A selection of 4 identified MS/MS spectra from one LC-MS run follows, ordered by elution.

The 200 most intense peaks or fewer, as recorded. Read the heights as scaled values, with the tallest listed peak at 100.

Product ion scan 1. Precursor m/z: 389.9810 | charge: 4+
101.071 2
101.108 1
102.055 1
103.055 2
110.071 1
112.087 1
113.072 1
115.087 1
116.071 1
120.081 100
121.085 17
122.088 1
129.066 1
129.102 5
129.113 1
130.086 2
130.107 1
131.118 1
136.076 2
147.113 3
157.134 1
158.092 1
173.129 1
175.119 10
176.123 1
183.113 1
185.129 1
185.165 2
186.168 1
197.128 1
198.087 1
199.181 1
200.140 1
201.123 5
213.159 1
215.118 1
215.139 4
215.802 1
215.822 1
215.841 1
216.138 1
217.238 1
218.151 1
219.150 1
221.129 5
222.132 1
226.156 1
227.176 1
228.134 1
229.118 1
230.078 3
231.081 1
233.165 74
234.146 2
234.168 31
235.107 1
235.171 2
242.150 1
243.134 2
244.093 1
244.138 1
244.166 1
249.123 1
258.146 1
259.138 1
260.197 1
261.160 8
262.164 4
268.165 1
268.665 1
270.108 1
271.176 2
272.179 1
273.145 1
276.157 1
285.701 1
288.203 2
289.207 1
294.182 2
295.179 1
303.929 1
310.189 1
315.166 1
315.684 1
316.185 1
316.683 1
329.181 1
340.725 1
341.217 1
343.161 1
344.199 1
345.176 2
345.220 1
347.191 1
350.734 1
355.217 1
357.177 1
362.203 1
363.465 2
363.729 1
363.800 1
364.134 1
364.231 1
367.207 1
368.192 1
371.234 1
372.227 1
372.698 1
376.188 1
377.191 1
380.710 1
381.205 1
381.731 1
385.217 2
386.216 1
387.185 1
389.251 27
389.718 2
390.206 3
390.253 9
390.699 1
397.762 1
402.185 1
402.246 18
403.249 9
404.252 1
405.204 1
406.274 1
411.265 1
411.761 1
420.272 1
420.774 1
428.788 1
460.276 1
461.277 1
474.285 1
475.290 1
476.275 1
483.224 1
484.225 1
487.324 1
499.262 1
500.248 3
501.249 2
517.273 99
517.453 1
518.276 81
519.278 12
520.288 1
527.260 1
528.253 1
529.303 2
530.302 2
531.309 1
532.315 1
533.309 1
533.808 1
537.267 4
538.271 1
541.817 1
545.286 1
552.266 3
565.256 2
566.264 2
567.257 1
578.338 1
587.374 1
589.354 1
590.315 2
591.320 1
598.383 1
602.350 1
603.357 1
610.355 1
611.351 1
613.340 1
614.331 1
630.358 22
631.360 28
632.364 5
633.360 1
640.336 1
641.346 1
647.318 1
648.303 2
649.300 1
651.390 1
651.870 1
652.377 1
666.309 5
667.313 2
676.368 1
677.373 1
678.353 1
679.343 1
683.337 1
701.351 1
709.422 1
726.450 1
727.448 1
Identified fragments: {"101.071": "immonium Q", "101.108": "a1", "102.055": "immonium E", "129.102": "b2^2+", "130.086": "y1-NH3", "147.113": "y1", "234.146": "y2", "345.176": "y3-NH3", "355.217": "b6-NH3^2+", "362.203": "y3", "363.729": "b6^2+", "364.231": "b6^2+ isotope", "411.265": "b7-H2O^2+", "411.761": "b7-NH3^2+", "420.272": "b7^2+", "420.774": "b7^2+ isotope", "475.290": "y4", "541.817": "b9^2+", "589.354": "b10-H2O^2+", "590.315": "y5", "591.320": "y5 isotope", "701.351": "y6-NH3", "709.422": "b6-NH3", "726.450": "b6", "727.448": "b6 isotope"}
Top hit: KKLEVQLQDLQSK [0.90]
Chemical formula: C68H121N19O22 | Calculated mass: 1555.8934 Da | Error: +1.0 ppm | Order taken from the database: L3-Q6

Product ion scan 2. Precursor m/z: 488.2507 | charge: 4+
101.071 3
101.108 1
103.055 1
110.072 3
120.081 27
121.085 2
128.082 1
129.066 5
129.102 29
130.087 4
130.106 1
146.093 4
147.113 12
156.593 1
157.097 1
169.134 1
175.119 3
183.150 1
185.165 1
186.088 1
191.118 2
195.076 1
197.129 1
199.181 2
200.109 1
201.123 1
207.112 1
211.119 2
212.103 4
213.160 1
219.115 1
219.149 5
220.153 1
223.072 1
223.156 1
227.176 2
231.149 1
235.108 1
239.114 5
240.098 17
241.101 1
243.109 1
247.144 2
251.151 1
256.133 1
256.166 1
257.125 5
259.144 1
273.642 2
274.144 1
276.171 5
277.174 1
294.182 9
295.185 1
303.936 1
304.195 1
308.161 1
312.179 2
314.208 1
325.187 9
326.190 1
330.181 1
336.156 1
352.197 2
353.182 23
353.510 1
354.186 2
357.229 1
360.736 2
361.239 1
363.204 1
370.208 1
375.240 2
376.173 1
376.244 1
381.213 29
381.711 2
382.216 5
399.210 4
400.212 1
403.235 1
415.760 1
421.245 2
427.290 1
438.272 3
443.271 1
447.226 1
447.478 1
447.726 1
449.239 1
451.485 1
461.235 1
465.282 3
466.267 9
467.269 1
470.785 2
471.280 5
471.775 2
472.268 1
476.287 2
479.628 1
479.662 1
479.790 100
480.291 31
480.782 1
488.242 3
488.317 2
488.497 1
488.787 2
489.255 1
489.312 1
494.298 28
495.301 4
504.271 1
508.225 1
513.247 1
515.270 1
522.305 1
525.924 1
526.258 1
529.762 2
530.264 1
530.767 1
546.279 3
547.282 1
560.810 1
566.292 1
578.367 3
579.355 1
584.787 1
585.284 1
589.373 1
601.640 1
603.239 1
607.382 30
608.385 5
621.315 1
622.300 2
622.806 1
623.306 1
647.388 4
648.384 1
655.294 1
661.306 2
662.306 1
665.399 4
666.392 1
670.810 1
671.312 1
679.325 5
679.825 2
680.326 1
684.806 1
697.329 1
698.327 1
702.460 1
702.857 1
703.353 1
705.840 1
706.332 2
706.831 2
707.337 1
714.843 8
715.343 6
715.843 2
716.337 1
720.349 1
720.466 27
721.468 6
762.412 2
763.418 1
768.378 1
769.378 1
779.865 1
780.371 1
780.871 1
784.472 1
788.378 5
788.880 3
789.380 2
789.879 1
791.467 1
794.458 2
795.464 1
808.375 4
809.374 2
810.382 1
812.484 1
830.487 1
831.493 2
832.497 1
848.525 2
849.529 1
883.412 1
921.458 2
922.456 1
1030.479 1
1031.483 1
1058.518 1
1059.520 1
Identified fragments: {"101.071": "immonium Q", "101.108": "immonium K", "110.072": "immonium H", "120.081": "immonium F", "121.085": "immonium F isotope", "156.593": "y2^2+", "175.119": "y1", "200.109": "y3^2+", "259.144": "b2-NH3", "273.642": "y4^2+", "274.144": "y4^2+ isotope", "276.171": "b2", "277.174": "b2 isotope", "312.179": "y2", "353.510": "y8^3+", "357.229": "b3-H2O", "375.240": "b3", "376.244": "b3 isotope", "399.210": "y3", "400.212": "y3 isotope", "451.485": "y15^4+", "461.235": "y7^2+", "515.270": "b9^2+", "522.305": "b4", "525.924": "y13^3+", "526.258": "y13^3+ isotope", "529.762": "y8^2+", "530.264": "y8^2+ isotope", "530.767": "y8^2+ 2nd isotope", "546.279": "y4", "547.282": "y4 isotope", "584.787": "y9-H2O^2+", "585.284": "y9-NH3^2+", "601.640": "y15^3+", "622.300": "y10^2+", "622.806": "y10^2+ isotope", "623.306": "y10^2+ 2nd isotope", "661.306": "y5", "662.306": "y5 isotope", "670.810": "y11-NH3^2+", "671.312": "y11-NH3^2+ isotope", "679.325": "y11^2+", "679.825": "y11^2+ isotope", "680.326": "y11^2+ 2nd isotope", "702.857": "b12^2+", "703.353": "b12^2+ isotope", "705.840": "y12-H2O^2+", "706.332": "y12-NH3^2+", "706.831": "y12-NH3^2+ isotope", "707.337": "y12-NH3^2+ 2nd isotope", "714.843": "y12^2+", "715.343": "y12^2+ isotope", "715.843": "y12^2+ 2nd isotope", "779.865": "y13-NH3^2+", "780.371": "y13-NH3^2+ isotope", "780.871": "y13-NH3^2+ 2nd isotope", "788.378": "y13^2+", "788.880": "y13^2+ isotope", "789.380": "y13^2+ 2nd isotope", "789.879": "y13^2+ 3rd isotope", "808.375": "y6", "809.374": "y6 isotope", "810.382": "y6 2nd isotope", "921.458": "y7", "922.456": "y7 isotope", "1058.518": "y8", "1059.520": "y8 isotope"}
Top hit: FKVFANGQHLFDFSHR [0.99]
Chemical formula: C92H128N26O22 | Calculated mass: 1948.9696 Da | Error: +2.1 ppm | Order taken from the database: G7-Q8
Likely co-fragmented peptide: QQILLSFK (2+), giving y1 147.113, b2 257.125, y2 294.182, b3 370.208, y3 381.213, y4 494.298, y5 607.382, y6 720.466, y7 848.525

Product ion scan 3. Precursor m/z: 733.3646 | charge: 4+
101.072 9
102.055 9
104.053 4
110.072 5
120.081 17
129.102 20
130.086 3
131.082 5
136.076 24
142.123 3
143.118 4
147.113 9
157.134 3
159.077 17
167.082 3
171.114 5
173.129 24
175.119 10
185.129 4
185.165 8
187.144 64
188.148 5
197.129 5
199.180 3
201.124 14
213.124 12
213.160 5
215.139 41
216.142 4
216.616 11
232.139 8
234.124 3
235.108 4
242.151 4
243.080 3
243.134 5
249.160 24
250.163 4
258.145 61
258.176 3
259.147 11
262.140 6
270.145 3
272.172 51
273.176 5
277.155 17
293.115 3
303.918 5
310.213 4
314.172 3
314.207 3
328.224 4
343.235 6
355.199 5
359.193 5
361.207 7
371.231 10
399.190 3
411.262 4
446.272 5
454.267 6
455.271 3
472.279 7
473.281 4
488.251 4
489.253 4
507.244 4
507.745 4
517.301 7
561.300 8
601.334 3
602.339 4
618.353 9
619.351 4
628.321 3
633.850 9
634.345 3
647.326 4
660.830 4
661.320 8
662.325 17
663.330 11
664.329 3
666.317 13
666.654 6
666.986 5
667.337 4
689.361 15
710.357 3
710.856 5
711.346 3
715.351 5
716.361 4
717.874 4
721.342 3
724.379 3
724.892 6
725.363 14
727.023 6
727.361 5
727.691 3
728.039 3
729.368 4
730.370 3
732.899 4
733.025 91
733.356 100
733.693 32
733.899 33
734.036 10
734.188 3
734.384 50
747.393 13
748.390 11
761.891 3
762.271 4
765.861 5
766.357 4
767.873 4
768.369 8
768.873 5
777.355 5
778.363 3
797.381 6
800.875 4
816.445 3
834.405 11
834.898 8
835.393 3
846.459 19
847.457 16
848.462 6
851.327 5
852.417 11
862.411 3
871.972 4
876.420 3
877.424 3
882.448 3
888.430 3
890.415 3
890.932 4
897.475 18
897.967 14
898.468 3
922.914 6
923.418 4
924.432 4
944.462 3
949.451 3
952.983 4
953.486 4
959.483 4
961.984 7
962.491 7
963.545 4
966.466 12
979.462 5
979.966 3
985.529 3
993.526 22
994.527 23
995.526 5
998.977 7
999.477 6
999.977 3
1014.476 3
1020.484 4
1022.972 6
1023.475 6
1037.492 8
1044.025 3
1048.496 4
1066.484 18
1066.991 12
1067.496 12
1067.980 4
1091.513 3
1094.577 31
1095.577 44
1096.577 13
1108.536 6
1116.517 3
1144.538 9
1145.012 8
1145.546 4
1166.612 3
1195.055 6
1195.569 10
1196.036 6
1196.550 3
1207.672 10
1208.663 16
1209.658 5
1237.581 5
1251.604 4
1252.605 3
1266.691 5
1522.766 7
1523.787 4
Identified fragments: {"101.072": "immonium Q", "102.055": "immonium E", "104.053": "immonium M", "120.081": "immonium F", "129.102": "y1-H2O", "130.086": "y1-NH3", "147.113": "y1", "187.144": "a2", "188.148": "a2 isotope", "197.129": "b2-H2O", "215.139": "b2", "216.142": "b2 isotope", "310.213": "b3-H2O", "328.224": "b3", "411.262": "b4-H2O", "800.875": "y13^2+", "922.914": "y15^2+", "923.418": "y15^2+ isotope", "979.462": "y16^2+", "979.966": "y16^2+ isotope", "1022.972": "y17^2+", "1023.475": "y17^2+ isotope", "1066.484": "y18^2+", "1066.991": "y18^2+ isotope", "1067.496": "y18^2+ 2nd isotope", "1144.538": "y20^2+", "1195.055": "y21^2+", "1251.604": "y22^2+"}
Top hit: TILTLTGVSSLEDVKSNQESDC[+57.0215]MFKK [0.90]
Chemical formula: C124H208N32O45S2 | Calculated mass: 2929.4413 Da | Error: -4.1 ppm | Order taken from the database: T1-I2, G7-V8, E12-D13, V14-K25
Likely co-fragmented peptide: EMEENFALEAANYQDTIGR (3+), giving y1 175.119, y2 232.139, y4 446.272, y5 561.300, y6 689.361, b7 851.327, y7 852.417, y8 966.466, y10 1108.536, y11 1237.581

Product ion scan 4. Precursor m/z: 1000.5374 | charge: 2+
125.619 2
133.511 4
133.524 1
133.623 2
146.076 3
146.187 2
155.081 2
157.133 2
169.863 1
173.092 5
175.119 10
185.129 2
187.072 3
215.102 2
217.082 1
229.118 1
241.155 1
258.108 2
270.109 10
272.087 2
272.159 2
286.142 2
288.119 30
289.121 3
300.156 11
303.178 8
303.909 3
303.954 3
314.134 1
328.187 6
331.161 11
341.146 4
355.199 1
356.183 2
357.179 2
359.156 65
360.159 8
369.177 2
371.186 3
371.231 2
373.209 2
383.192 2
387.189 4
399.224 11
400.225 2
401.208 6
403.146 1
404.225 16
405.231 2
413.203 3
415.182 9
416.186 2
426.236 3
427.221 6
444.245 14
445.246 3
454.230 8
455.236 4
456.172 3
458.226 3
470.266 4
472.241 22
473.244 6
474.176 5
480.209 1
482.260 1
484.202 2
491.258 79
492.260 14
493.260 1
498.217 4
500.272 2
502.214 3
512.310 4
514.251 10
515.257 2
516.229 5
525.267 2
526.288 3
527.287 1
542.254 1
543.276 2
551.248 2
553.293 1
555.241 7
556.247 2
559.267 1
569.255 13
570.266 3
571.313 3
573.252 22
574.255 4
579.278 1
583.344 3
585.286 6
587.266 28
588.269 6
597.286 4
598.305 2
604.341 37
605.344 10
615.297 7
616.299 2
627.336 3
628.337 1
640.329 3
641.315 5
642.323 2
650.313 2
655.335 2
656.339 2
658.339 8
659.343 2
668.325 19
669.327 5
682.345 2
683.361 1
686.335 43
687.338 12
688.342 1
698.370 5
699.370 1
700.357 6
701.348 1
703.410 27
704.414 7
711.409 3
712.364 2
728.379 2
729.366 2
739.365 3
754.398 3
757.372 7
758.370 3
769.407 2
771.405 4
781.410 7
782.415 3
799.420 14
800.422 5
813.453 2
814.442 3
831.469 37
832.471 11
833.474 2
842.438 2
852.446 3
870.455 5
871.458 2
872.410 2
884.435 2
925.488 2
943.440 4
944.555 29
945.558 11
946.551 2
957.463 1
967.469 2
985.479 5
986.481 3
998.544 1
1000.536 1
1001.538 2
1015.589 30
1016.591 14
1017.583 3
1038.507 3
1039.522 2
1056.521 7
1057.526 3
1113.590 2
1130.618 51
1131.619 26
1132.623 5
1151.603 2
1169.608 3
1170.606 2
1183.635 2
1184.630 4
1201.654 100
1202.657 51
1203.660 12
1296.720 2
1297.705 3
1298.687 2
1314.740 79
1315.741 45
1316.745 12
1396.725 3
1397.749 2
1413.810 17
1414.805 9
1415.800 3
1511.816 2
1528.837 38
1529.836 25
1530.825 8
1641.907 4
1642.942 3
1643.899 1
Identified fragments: {"175.119": "y1", "303.178": "y2", "357.179": "b3", "555.241": "b5-H2O", "556.247": "b5-H2O isotope", "573.252": "b5", "574.255": "b5 isotope", "658.339": "a6", "659.343": "a6 isotope", "668.325": "b6-H2O", "669.327": "b6-H2O isotope", "686.335": "b6", "687.338": "b6 isotope", "688.342": "b6 2nd isotope", "781.410": "b7-H2O", "782.415": "b7-H2O isotope", "799.420": "b7", "800.422": "b7 isotope", "1000.536": "precursor^2+", "1183.635": "y9-H2O", "1201.654": "y9", "1202.657": "y9 isotope", "1203.660": "y9 2nd isotope", "1296.720": "y10-H2O", "1297.705": "y10-NH3", "1314.740": "y10", "1315.741": "y10 isotope", "1316.745": "y10 2nd isotope", "1511.816": "b13", "1643.899": "y13"}
Top hit: NELSELLQLSDIRWQR [0.90]
Chemical formula: C87H142N26O28 | Calculated mass: 1999.0487 Da | Error: +5.8 ppm | Order taken from the database: N1-L3, S4-E5, Q8-R13

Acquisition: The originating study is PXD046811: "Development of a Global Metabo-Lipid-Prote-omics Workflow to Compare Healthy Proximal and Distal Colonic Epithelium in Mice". Origin (species): Mus musculus. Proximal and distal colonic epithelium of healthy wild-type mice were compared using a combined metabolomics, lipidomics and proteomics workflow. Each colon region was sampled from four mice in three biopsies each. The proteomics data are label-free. The sample: genotype: wild type; health: healthy. The digest was prepared with trypsin. Instrument used: Q Exactive HF-X. Fragmentation used: HCD.